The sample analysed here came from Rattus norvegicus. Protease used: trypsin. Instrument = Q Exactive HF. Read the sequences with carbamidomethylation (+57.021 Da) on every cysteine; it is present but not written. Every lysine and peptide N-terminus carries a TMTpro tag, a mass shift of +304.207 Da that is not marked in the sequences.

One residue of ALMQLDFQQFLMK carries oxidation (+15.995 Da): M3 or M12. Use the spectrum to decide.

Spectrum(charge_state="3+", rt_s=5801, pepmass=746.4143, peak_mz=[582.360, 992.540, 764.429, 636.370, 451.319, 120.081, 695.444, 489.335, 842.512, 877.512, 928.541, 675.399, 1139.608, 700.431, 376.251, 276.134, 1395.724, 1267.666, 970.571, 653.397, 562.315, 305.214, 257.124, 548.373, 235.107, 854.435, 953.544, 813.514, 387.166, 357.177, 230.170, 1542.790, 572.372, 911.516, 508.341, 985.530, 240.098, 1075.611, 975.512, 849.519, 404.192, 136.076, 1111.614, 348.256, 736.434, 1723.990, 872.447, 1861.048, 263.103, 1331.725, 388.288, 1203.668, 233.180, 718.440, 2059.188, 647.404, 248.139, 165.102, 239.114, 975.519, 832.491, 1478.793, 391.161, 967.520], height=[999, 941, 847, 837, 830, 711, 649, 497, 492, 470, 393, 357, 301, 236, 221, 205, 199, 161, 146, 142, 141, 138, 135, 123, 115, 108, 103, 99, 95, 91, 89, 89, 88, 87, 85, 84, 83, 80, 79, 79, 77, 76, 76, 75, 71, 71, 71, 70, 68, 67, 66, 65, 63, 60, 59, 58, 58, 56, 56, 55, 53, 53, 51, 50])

The peptide is ALM(ox)QLDFQQFLMK; the site is M3. M3 accounts for y2 at 582.360, b4 at 764.429 and b6 at 992.540, which M12 cannot do.

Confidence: 99%
What each peak is: imm(F) (120.081), internal DF-CO (235.107), internal FQ-CO (248.139), internal QQ (257.124), internal DF (263.103), internal FQ (276.134), whole tag (305.214), a1 (348.256), internal QLD (357.177), b1 (376.251), internal DFQ (391.161), internal FQQ (404.192), y1 (451.319), b2 (489.335), b3-CH4SO (572.372), y2 (582.360), b3 (636.370), y3 (695.444), b4-CH4SO (700.431), a4 (736.434), b4 (764.429), b5-CH4SO (813.514), y4 (842.512), a5 (849.519), b5 (877.512), b6-CH4SO (928.541), y5-NH3 (953.544), y5 (970.571), b6-NH3 (975.512), b6 (992.540), b7-CH4SO (1075.611), a7 (1111.614), b7 (1139.608), b8-CH4SO (1203.668), b8 (1267.666), b9-CH4SO (1331.725), b9 (1395.724), b10-CH4SO (1478.793), b10 (1542.790)